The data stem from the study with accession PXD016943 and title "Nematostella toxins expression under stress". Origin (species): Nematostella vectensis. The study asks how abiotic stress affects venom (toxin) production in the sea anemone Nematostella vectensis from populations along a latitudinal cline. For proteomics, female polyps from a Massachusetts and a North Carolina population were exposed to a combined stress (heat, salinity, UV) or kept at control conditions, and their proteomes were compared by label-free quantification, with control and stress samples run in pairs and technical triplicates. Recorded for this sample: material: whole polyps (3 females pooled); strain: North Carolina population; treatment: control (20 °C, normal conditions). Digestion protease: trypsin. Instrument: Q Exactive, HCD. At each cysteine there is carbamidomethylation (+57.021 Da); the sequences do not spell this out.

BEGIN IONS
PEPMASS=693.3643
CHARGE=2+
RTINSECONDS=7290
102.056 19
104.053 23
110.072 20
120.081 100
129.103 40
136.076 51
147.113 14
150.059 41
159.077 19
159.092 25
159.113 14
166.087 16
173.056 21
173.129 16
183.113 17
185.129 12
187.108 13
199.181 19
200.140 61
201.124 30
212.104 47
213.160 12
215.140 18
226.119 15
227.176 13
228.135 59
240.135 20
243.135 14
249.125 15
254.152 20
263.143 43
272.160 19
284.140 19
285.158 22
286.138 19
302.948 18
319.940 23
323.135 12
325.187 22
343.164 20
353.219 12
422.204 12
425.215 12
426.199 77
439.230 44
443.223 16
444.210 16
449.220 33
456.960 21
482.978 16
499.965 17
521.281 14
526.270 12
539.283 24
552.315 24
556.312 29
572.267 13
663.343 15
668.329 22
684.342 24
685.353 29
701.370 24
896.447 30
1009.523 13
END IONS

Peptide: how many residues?
It has 13 residues.

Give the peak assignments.
- immonium E, 102.056
- immonium M, 104.053
- y1, 150.059
- b2, 159.077
- b3-H2O, 254.152
- y2, 263.143
- b3, 272.160
- int IGN, 285.158
- int PNI, 325.187
- b5-H2O, 425.215
- b5-NH3, 426.199
- int PNIN, 439.230
- b5, 443.223
- b6-NH3, 539.283
- int PNINL, 552.315
- b6, 556.312
- b7-NH3, 668.329
- b7, 685.353
- y6, 701.370
- b9, 896.447
- b10, 1009.523

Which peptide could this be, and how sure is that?
SAIGNIEPNINLM
Posterior probability: 0.99